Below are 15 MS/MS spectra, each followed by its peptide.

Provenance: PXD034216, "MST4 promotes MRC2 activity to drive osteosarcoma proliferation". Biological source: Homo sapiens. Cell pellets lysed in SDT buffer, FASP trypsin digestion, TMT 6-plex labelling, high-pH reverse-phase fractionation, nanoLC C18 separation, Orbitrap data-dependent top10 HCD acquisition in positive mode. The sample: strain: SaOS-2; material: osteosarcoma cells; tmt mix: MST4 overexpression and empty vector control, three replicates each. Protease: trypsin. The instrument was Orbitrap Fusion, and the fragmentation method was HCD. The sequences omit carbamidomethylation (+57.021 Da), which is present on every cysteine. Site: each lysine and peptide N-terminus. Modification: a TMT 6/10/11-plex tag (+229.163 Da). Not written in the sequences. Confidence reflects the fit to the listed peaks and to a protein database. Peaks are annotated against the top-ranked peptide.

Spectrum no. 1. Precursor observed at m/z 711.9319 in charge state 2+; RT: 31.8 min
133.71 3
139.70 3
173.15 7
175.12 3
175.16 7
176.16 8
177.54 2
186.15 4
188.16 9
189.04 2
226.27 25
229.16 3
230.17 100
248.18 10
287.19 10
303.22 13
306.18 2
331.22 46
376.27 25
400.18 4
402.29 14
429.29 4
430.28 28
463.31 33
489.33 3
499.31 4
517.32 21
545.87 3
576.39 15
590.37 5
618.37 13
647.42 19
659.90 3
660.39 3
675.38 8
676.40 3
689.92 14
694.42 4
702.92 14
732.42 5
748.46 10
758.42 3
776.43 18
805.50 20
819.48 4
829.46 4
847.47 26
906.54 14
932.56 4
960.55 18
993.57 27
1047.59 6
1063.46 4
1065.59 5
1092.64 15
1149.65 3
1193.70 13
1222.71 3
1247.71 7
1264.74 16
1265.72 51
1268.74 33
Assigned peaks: 230.17: cleaved tag, 303.22: a1+, 331.22: b1+, 376.27: y1+, 402.29: a2+, 430.28: b2+, 463.31: y2+, 489.33: a3+, 499.31: b3-H2O+, 517.32: b3+, 576.39: y3+, 590.37: a4+, 618.37: b4+, 647.42: y4+, 675.38: b5+, 702.92: p-H2O++, 758.42: b6-H2O+, 776.43: b6+, 805.50: y6+, 819.48: a7+, 829.46: b7-H2O+, 847.47: b7+, 906.54: y7+, 932.56: a8+, 960.55: b8+, 993.57: y8+, 1047.59: b9+, 1092.64: y9+
Candidates, best first:
1) TVSTGTALSK (confidence 0.99)

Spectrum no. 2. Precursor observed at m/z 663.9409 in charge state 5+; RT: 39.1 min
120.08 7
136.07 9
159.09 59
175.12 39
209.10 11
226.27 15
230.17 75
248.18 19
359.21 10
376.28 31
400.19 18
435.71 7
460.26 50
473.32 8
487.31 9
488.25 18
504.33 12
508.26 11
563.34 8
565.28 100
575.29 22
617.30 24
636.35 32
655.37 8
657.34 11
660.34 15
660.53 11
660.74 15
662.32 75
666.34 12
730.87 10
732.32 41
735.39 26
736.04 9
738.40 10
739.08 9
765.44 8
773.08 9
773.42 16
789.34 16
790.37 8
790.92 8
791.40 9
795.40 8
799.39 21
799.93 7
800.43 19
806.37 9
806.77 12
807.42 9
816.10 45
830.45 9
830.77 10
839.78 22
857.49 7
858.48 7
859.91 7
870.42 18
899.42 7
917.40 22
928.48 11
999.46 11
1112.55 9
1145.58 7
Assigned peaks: 159.09: immonium W, 175.12: y1+, 209.10: AH internal, 230.17: cleaved tag, 359.21: b1+, 400.19: y6++, 435.71: y7++, 460.26: y3+, 488.25: b2+, 575.29: y4+, 617.30: b3+, 660.34: p-H2O^5, 660.53: p-NH3^5, 660.74: p-NH3^5 iso1, 662.32: y5+, 730.87: b8++, 732.32: b4+, 735.39: b12+++, 738.40: y14+++, 773.08: b13+++, 773.42: b13+++ iso1, 789.34: b5+, 790.92: y11-NH3++, 795.40: b9++, 799.39: y6+, 800.43: y15+++, 816.10: b14+++, 839.78: b15+++, 859.91: b10++, 870.42: y7+, 917.40: b6+, 928.48: y13++, 999.46: y8+, 1112.55: y9+
Candidates, best first:
1) EEEDGQWKEEQKLEAHSDWVR (confidence 0.99)

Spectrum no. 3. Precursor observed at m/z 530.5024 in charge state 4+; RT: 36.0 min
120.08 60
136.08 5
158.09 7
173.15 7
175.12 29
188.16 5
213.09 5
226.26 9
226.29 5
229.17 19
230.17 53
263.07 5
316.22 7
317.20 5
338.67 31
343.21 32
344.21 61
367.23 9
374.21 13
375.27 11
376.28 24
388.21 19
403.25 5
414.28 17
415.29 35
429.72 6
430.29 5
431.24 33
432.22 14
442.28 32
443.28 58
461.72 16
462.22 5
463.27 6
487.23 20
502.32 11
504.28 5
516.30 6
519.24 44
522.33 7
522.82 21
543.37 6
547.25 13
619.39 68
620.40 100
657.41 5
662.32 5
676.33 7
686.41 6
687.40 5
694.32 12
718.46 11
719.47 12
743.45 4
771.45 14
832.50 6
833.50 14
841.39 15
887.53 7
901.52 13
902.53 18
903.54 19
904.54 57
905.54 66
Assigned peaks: 120.08: immonium F, 158.09: y1-NH3+, 175.12: y1+, 230.17: cleaved tag, 338.67: b4++, 367.23: b1+, 388.21: b5++, 432.22: y3+, 461.72: b6++, 519.24: b7++, 547.25: y4+, 676.33: b4+, 694.32: y5+, 841.39: y6+
Candidates, best first:
1) HHGDVM[Oxidation]DLQFFDQER (confidence 0.99)

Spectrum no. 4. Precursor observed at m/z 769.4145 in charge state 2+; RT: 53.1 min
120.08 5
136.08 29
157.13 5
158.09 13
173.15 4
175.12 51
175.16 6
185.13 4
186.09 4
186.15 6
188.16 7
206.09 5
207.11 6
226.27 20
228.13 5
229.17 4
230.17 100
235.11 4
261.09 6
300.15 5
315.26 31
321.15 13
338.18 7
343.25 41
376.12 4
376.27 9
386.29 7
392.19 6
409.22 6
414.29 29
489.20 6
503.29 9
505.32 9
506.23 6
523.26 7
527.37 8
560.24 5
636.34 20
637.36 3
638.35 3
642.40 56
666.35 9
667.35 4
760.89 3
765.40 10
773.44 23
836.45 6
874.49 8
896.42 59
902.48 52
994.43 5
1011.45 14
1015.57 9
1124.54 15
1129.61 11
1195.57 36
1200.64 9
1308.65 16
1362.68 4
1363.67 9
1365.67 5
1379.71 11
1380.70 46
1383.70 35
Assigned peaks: 136.08: immonium Y, 157.13: AL-CO internal, 158.09: y1-NH3+, 175.12: y1+, 185.13: AL internal, 186.09: NA internal, 207.11: AY-CO internal, 228.13: IN internal, 230.17: cleaved tag, 235.11: AY internal, 261.09: ME internal, 300.15: ALD internal, 315.26: a1+, 321.15: y2-NH3+, 338.18: y2+, 343.25: b1+, 376.12: DME internal, 386.29: a2+, 392.19: y3-NH3+, 409.22: y3+, 414.29: b2+, 489.20: LDME internal, 506.23: y8++, 523.26: y4+, 527.37: b3+, 636.34: y5+, 642.40: b4+, 760.89: p-NH3++, 773.44: b5+, 874.49: a6+, 896.42: y7+, 902.48: b6+, 994.43: y8-NH3+, 1011.45: y8+, 1015.57: b7+, 1124.54: y9+, 1129.61: b8+, 1195.57: y10+, 1200.64: b9+
Candidates, best first:
1) LALDMEINAYR (confidence 0.99)

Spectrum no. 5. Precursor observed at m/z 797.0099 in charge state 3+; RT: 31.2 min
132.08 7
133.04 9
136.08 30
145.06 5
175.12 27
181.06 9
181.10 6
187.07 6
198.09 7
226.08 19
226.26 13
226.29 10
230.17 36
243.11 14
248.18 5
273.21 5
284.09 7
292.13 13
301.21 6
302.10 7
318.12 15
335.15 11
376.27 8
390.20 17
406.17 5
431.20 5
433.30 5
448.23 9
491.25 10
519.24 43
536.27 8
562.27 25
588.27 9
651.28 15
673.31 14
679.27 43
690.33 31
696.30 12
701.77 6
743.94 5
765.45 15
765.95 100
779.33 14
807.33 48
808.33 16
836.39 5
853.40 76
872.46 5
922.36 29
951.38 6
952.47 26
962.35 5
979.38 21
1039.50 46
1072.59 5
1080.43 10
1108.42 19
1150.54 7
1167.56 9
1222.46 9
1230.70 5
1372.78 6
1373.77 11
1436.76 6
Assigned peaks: 133.04: immonium C(cam), 136.08: immonium Y, 175.12: y1+, 187.07: GE internal, 230.17: cleaved tag, 243.11: NQ internal, 284.09: DGE-H2O internal, 292.13: YQ internal, 302.10: DGE internal, 318.12: y2-NH3+, 335.15: y2+, 390.20: b1+, 406.17: YQN internal, 431.20: y3-NH3+, 448.23: y3+, 491.25: a2+, 519.24: b2+, 562.27: y4+, 651.28: a3+, 673.31: y5-NH3+, 679.27: b3+, 690.33: y5+, 779.33: a4+, 807.33: b4+, 853.40: y6+, 922.36: b5+, 952.47: y7+, 962.35: b6-NH3+, 979.38: b6+, 1039.50: y8+, 1080.43: a7+, 1108.42: b7+, 1150.54: y9-NH3+, 1167.56: y9+, 1222.46: b8+
Candidates, best first:
1) CECQDGENQSVYQNLCR (confidence 0.99)

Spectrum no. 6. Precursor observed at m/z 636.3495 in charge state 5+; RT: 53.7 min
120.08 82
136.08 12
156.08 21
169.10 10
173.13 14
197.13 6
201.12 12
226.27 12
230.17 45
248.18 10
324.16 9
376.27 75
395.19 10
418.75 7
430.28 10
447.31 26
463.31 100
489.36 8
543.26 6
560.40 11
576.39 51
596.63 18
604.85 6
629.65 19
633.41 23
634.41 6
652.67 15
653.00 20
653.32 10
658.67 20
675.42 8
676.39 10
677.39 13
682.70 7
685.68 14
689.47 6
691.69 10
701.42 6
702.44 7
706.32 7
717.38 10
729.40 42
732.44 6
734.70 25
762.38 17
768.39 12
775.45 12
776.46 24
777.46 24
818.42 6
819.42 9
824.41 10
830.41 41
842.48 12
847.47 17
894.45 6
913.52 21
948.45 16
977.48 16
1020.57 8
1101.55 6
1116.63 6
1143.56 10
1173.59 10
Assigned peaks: 230.17: cleaved tag, 376.27: y1+, 463.31: y2+, 543.26: b7++, 576.39: y3+, 596.63: b11+++, 629.65: b12+++, 658.67: b13+++, 689.47: y4+, 691.69: b14+++, 706.32: b4+, 734.70: b15+++, 768.39: b16+++, 819.42: b5+, 830.41: b18+++, 894.45: b11++, 948.45: b6+, 1101.55: b15++, 1143.56: b16-NH3++
Candidates, best first:
1) MEDTLEHTDKEVSVETVSILSK (confidence 0.99)

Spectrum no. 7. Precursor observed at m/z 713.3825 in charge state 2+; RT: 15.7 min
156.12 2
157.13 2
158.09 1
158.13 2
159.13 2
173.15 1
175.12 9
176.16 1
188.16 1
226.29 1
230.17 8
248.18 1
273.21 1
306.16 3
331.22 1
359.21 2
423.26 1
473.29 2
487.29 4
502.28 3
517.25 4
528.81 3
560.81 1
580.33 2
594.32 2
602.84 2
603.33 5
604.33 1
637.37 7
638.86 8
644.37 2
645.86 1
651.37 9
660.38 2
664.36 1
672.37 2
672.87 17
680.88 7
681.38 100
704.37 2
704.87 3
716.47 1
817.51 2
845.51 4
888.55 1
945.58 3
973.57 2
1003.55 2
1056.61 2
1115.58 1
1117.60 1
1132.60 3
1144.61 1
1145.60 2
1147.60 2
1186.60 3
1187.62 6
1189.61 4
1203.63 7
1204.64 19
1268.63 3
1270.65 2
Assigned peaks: 158.09: y1-NH3+, 175.12: y1+, 230.17: cleaved tag, 306.16: y2+, 331.22: a1+, 359.21: b1+, 487.29: b4++, 517.25: y4-CH4SO+, 560.81: b5++, 681.38: p-CH4SO++, 704.37: p-H2O++, 704.87: p-NH3++, 716.47: b2+, 817.51: a3+, 845.51: b3+, 945.58: a4+, 973.57: b4+, 1003.55: y6-CH4SO+, 1056.61: b5-CH4SO+
Candidates, best first:
1) EKEQM[Oxidation]MR (confidence 0.90)

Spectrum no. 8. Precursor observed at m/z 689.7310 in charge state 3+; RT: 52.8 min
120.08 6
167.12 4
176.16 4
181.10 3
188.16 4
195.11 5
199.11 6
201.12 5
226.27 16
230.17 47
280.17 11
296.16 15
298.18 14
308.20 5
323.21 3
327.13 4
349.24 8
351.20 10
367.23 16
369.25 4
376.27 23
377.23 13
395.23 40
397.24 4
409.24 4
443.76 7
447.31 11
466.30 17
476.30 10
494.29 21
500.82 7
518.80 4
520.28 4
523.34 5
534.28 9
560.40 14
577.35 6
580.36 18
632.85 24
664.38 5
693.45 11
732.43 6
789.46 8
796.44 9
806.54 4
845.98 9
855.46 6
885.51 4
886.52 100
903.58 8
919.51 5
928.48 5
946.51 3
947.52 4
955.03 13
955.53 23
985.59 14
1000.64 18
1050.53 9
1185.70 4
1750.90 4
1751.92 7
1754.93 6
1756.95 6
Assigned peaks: 120.08: immonium F, 230.17: cleaved tag, 308.20: PPL internal, 349.24: a1+, 376.27: y1+, 377.23: b1+, 476.30: b2+, 500.82: y7++, 523.34: y2+, 534.28: b7++, 577.35: b3+, 580.36: y3+, 664.38: b4+, 693.45: y4+, 796.44: y12++, 806.54: y5+, 845.98: y13++, 903.58: y6+, 1000.64: y7+, 1050.53: b7-NH3+
Candidates, best first:
1) FVTSCSRPPLLGFK (confidence 0.99)

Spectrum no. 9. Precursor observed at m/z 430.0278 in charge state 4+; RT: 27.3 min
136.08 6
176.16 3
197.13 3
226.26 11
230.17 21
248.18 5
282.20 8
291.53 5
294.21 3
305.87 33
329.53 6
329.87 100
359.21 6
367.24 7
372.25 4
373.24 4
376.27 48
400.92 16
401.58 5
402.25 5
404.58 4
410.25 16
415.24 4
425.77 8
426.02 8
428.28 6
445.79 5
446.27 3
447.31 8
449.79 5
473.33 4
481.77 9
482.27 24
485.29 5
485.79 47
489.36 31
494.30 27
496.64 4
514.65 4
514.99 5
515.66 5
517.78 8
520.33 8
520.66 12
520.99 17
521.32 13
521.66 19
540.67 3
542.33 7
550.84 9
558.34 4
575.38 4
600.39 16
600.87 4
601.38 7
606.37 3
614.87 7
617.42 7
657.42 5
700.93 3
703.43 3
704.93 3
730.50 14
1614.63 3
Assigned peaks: 230.17: cleaved tag, 291.53: b3+++, 294.21: b1++, 329.87: b4+++, 376.27: y1+, 410.25: b6+++, 425.77: p-NH3++++, 426.02: p-NH3++++ iso1, 428.28: b3-NH3++, 485.79: b4-NH3++, 489.36: y2+, 494.30: b4++, 542.33: b5-NH3++, 550.84: b5++, 600.39: y3-NH3+, 606.37: b6-NH3++, 614.87: b6++, 617.42: y3+, 730.50: y4+
Candidates, best first:
1) KREDIQLK (confidence 0.98)

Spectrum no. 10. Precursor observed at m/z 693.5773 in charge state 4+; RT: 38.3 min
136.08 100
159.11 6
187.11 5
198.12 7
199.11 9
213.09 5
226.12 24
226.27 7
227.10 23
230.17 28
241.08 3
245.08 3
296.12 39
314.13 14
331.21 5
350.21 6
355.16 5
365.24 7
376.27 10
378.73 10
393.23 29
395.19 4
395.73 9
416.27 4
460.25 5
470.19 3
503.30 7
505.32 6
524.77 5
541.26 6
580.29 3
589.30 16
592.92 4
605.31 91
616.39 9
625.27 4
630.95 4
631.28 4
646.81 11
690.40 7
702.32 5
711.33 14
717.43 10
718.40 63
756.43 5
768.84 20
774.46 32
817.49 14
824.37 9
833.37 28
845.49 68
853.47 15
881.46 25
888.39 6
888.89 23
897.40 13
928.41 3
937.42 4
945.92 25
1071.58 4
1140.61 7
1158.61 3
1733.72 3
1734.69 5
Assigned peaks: 136.08: immonium Y, 198.12: PQ-CO internal, 213.09: PD internal, 226.12: PQ internal, 230.17: cleaved tag, 245.08: ED internal, 331.21: y3++, 355.16: PQE internal, 365.24: a1+, 376.27: y1+, 393.23: b1+, 395.73: y4++, 460.25: y5++, 470.19: PQED internal, 505.32: y2+, 524.77: y6++, 580.29: y7-H2O++, 589.30: y7++, 605.31: b3+, 630.95: y13+++, 646.81: y8++, 690.40: a4+, 702.32: y9-H2O++, 711.33: y9++, 718.40: b4+, 768.84: y10++, 824.37: y11-H2O++, 833.37: y11++, 853.47: a5+, 881.46: b5+, 888.39: y12-H2O++, 888.89: y12-NH3++, 897.40: y12++, 945.92: y13++
Candidates, best first:
1) YPDLYPQEDEDEEEEREK (confidence 0.99)

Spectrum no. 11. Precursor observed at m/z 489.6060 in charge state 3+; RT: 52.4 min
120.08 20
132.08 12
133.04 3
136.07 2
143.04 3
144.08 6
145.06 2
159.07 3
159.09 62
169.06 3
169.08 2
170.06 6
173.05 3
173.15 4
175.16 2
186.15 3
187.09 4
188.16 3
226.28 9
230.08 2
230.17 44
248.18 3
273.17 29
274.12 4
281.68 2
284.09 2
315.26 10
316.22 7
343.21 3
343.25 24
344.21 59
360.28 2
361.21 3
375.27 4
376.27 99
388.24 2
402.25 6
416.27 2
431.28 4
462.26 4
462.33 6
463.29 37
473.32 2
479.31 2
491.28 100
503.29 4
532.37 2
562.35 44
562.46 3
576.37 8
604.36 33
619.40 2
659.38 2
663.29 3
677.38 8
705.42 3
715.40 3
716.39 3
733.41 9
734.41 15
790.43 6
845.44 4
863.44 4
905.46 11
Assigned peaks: 120.08: immonium F, 145.06: GD-CO internal, 159.09: immonium W, 173.05: GD internal, 230.17: cleaved tag, 273.17: y2-NH3++, 281.68: y2++, 316.22: a1+, 344.21: b1+, 376.27: y1+, 463.29: a2+, 491.28: b2+, 562.35: y2+, 576.37: a3+, 604.36: b3+, 677.38: y3+, 715.40: b4-H2O+, 716.39: y4-H2O+, 733.41: b4+, 734.41: y4+, 790.43: b5+, 845.44: y5-H2O+, 863.44: y5+, 905.46: b6+
Candidates, best first:
1) NFLEGDWK (confidence 0.99)

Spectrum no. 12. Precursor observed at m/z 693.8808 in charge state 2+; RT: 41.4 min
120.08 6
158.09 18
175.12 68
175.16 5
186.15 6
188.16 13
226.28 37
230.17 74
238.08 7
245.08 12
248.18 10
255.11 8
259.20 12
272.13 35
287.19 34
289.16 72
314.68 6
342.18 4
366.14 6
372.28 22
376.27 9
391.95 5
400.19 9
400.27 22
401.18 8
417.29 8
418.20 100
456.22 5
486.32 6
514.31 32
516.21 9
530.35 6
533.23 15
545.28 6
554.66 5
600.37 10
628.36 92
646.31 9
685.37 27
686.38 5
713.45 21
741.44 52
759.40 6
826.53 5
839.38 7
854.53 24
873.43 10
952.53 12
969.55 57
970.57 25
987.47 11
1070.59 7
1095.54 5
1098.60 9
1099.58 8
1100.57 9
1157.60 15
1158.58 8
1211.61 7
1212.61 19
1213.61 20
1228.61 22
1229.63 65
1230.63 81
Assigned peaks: 158.09: y1-NH3+, 175.12: y1+, 230.17: cleaved tag, 245.08: DE internal, 259.20: a1+, 272.13: y2-NH3+, 287.19: b1+, 289.16: y2+, 342.18: LNN internal, 372.28: a2+, 400.19: y3-H2O+, 400.27: b2+, 401.18: y3-NH3+, 418.20: y3+, 486.32: a3+, 514.31: b3+, 516.21: y4-NH3+, 533.23: y4+, 628.36: b4+, 646.31: y5+, 685.37: p-NH3++, 713.45: a5+, 741.44: b5+, 759.40: y6+, 826.53: a6+, 854.53: b6+, 873.43: y7+, 952.53: b7-NH3+, 969.55: b7+, 1098.60: b8+, 1100.57: y9+
Candidates, best first:
1) GLNNLLDENR (confidence 0.99)

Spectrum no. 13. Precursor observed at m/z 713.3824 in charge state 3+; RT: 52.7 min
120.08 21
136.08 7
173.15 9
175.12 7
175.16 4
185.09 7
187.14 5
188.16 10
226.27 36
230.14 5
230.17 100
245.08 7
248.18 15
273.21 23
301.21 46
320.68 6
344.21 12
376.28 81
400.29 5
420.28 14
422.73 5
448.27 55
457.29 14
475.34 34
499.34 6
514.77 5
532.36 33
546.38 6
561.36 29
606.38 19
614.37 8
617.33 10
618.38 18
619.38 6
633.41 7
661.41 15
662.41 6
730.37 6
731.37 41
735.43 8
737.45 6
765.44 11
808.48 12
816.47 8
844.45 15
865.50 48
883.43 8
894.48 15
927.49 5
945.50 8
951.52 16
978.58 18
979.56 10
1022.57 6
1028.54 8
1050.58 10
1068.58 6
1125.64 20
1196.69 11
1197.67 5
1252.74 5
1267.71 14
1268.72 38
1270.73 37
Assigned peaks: 230.17: cleaved tag, 344.21: b1+, 376.28: y1+, 457.29: b2+, 475.34: y2+, 606.38: y3+, 617.33: b3+, 731.37: b4+, 735.43: y4+, 844.45: b5+, 927.49: b6-H2O+, 945.50: b6+, 1028.54: b7-H2O+
Candidates, best first:
1) NICNITTLDEEMVK (confidence 0.90)

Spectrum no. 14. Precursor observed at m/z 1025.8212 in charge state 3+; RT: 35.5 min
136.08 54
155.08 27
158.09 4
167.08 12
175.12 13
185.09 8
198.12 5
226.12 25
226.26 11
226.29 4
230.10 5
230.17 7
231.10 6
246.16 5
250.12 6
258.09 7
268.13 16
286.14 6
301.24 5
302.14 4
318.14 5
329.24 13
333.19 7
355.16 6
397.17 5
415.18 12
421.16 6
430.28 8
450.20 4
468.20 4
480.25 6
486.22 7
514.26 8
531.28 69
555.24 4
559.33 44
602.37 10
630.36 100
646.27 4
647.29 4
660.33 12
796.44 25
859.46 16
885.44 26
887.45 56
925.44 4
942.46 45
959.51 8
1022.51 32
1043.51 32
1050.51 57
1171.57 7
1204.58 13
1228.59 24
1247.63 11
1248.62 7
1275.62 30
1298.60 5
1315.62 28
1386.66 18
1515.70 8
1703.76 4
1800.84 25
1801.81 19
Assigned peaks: 136.08: immonium Y, 155.08: PG internal, 158.09: y1-NH3+, 167.08: PS-H2O internal, 175.12: y1+, 185.09: PS internal, 198.12: PQ-CO internal, 226.12: PQ internal, 230.10: PC-CO internal, 230.17: cleaved tag, 231.10: TE internal, 246.16: y2+, 258.09: PC internal, 268.13: PST-H2O internal, 286.14: PST internal, 301.24: a1+, 318.14: YPG internal, 329.24: b1+, 333.19: y3+, 355.16: PQE internal, 415.18: PSTE internal, 421.16: PCY internal, 430.28: b2+, 486.22: PSTEA internal, 514.26: y5-NH3+, 531.28: y5+, 559.33: b3+, 602.37: a4+, 630.36: b4+, 646.27: PCYPGA internal, 660.33: y6+, 859.46: a6+, 885.44: y8+, 887.45: b6+, 942.46: y9+, 1022.51: a7+, 1043.51: y10+, 1050.51: b7+, 1171.57: y11+, 1204.58: b9+, 1228.59: y12+, 1247.63: a10+, 1275.62: b10+, 1298.60: y13-NH3+, 1315.62: y13+, 1386.66: y14+, 1515.70: y15+, 1703.76: y17+, 1800.84: y18+
Candidates, best first:
1) VTEAPCYPGAPSTEASGQTGPQEPTSAR (confidence 0.99)

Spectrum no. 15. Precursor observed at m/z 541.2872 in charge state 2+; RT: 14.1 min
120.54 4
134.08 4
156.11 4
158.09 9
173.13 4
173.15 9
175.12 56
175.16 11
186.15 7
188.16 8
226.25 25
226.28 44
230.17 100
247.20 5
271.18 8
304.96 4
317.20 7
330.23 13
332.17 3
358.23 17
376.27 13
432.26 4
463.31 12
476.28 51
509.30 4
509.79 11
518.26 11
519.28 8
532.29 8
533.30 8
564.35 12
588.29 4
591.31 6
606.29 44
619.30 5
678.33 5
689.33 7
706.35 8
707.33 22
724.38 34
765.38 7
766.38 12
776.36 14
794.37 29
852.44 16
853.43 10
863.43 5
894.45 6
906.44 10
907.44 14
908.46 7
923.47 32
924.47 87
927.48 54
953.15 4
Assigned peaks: 158.09: y1-NH3+, 175.12: y1+, 230.17: cleaved tag, 271.18: y2-NH3+, 317.20: b1+, 476.28: y4+, 591.31: y5+, 606.29: b4+, 678.33: y6+, 689.33: b5-H2O+, 707.33: b5+, 766.38: a6+, 776.36: b6-H2O+, 794.37: b6+
Candidates, best first:
1) SSSDTSIR (confidence 0.99)